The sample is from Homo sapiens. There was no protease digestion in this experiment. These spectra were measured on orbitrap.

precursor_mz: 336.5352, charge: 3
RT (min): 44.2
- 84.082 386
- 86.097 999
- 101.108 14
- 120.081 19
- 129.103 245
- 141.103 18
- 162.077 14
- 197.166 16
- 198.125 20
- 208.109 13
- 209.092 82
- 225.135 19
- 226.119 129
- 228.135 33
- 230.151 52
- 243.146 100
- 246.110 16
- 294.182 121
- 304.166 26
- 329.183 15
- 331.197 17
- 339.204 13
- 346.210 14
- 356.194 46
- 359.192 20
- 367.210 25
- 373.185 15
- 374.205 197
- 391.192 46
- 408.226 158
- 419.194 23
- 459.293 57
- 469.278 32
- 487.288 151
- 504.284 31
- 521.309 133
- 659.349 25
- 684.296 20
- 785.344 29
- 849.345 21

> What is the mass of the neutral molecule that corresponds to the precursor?
That works out to 1006.584 Da: (m/z − 1.00728) × 3.

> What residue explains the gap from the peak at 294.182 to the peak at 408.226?
For a gap of 114.044, the match is asparagine (N), with residue mass 114.043.

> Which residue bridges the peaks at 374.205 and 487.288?
Measured gap 113.083 versus residue mass 113.084: a match to leucine or isoleucine (L/I).

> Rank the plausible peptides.
KTSGIINKF
Probability correct: 99%

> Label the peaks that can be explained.
86.097 → imm. L/I
84.082 → imm. K-NH3
374.205 → b(4)
408.226 → y(3)
487.288 → b(5)
521.309 → y(4)
294.182 → y(2)
243.146 → internal NK
459.293 → a(5)
230.151 → b(2)
356.194 → b(4)-H2O
228.135 → internal IN
469.278 → b(5)-H2O
504.284 → y(4)-NH3
359.192 → internal TSGI
120.081 → imm. F
246.110 → internal TSG
101.108 → a(1)
346.210 → y(6)(2+)

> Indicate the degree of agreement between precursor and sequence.
Referenced to the computed m/z of 336.5343, the error is +2.6 ppm.

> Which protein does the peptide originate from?
Methyl-CpG-binding domain protein 4 (MBD4, O95243), residues 328 to 336.

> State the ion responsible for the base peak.
m/z 86.097 represents imm. L/I, namely the immonium ion of leucine or isoleucine.